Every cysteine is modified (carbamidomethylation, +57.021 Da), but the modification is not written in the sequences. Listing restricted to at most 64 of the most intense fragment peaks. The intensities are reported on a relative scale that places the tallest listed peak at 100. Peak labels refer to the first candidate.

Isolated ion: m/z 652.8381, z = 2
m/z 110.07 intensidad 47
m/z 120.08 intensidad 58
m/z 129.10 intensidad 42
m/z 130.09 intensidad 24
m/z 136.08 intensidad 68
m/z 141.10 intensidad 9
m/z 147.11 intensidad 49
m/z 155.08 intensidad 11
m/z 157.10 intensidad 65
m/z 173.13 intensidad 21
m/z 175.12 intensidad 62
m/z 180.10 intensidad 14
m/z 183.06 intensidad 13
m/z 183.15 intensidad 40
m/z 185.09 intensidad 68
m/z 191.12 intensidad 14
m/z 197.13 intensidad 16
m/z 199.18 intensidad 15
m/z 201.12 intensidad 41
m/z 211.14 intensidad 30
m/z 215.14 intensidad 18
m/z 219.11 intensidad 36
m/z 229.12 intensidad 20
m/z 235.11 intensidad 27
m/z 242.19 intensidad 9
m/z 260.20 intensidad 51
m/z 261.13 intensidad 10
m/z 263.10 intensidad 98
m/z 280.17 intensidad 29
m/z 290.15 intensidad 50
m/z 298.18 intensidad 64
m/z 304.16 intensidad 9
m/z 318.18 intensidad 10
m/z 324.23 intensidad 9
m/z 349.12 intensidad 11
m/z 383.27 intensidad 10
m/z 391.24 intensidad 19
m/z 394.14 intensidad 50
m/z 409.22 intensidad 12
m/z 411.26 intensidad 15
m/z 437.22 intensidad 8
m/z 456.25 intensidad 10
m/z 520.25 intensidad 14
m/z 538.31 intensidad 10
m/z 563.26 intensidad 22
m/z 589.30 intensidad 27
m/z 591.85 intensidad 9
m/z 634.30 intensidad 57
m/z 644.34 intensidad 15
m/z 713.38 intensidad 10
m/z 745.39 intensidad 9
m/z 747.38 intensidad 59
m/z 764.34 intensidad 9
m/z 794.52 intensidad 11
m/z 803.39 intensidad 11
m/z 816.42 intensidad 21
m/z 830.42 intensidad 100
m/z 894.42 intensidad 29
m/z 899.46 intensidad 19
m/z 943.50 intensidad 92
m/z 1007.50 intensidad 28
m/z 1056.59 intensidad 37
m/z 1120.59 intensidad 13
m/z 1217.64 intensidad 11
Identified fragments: 157.10 a2, 175.12 y1, 185.09 b2, 280.17 b3-H2O, 298.18 b3, 304.16 y2, 324.23 int PLL, 383.27 a4, 411.26 b4, 563.26 y4, 634.30 y5, 747.38 y6, 830.42 y7-CH4SO, 894.42 y7, 943.50 y8-CH4SO, 1007.50 y8, 1056.59 y9-CH4SO, 1120.59 y9, 1217.64 y10
Potential peptides:
1. SPLLM[Oxidation]LACVER (50%)
2. SPILM[Oxidation]LACVER (50%)
Mass alone cannot separate the I and L versions.
Observed mass: 1303.662 Da

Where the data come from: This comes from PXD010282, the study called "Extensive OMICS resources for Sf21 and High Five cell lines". Organisms in this study: Spodoptera frugiperda and Trichoplusia ni. The sample: strain: Sf21; material: cells; extract: tryptic peptides, high pH reversed-phase prefractionated; method: MaxQuant Andromeda peak list, HCD FTMS. Proteins were digested with trypsin. Fragment peaks have been charge-reduced to 1+ wherever their charge could be determined.